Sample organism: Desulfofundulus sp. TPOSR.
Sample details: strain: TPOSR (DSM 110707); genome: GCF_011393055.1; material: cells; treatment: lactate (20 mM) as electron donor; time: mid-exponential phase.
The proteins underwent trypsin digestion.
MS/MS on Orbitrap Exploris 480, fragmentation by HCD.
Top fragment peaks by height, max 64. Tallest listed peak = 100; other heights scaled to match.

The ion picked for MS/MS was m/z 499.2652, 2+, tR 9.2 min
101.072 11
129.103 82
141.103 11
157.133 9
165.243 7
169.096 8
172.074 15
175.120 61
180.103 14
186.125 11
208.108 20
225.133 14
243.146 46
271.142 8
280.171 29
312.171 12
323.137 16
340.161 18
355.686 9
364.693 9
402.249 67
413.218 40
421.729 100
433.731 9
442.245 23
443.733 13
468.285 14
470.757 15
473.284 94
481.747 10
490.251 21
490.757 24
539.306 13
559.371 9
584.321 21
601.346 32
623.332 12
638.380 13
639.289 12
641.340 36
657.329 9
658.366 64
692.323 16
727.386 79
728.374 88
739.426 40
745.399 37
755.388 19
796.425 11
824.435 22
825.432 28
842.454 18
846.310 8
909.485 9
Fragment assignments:
175.120,y1 +R
402.249,y4 +GAV
473.284,y5 +A
601.346,y6 +Q
658.366,y7 +G
727.386,y8 +S(-h2o)
442.245,y10(2+) +GV
470.757,y11(2+) +G
172.074,b3 +GGG
271.142,b4 +V
340.161,b5 +S(-h2o)
584.321,y6-17
641.340,y7-17
355.686,y8-17(2+)
433.731,y10-17(2+)
243.146,a4
312.171,a5
490.251,precursor-18(2+)
490.757,precursor-17(2+)
141.103,internal-VS(-h2o)-28
169.096,internal-VS(-h2o)
101.072,Imm-Q
Candidate: GGGVS(-h2o)GQAGAVR (90%)
Modified residues: dehydration on S5; Calculated monoisotopic mass: 996.5101 Da; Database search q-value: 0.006; Precursor neutral mass: 996.516 Da